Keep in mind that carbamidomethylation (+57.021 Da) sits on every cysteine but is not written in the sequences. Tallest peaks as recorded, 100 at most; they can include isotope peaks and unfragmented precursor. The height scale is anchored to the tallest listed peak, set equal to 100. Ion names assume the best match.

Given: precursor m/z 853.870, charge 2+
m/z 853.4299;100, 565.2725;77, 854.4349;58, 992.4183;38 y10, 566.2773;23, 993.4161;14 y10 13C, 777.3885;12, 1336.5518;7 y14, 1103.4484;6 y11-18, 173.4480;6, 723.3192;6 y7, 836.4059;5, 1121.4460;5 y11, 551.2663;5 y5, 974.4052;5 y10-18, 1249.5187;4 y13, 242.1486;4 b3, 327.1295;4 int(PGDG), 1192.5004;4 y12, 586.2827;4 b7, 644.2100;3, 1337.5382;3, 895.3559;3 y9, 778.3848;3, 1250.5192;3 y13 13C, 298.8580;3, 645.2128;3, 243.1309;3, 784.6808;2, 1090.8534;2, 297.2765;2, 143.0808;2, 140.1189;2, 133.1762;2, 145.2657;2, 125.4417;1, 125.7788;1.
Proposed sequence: AGLESGAEPGDGDSDTTK
Posterior probability: 99%
Elemental formula: C67H107N19O33
Explained intensity: 26%
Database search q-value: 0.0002
Protein match: H/ACA ribonucleoprotein complex subunit DKC1 (DKC1, O60832)
Position in protein: 481-498
Protein's organism: Homo sapiens
Observed mass: 1705.725 Da
Residues whose order the peaks leave open: A1-L3, G10-D11, G12-D13, S14-K18

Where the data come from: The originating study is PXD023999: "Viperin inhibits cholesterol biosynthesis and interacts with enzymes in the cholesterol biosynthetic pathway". Sampled organism(s): Homo sapiens. Recorded for this sample: strain: HEK293T; material: cells; genotype: 3x-FLAG empty vector; treatment: anti-FLAG pull-down; extract: anti-FLAG immunoprecipitation. Proteins were subjected to digestion with trypsin. Acquisition details: instrument Orbitrap Fusion, fragmentation HCD.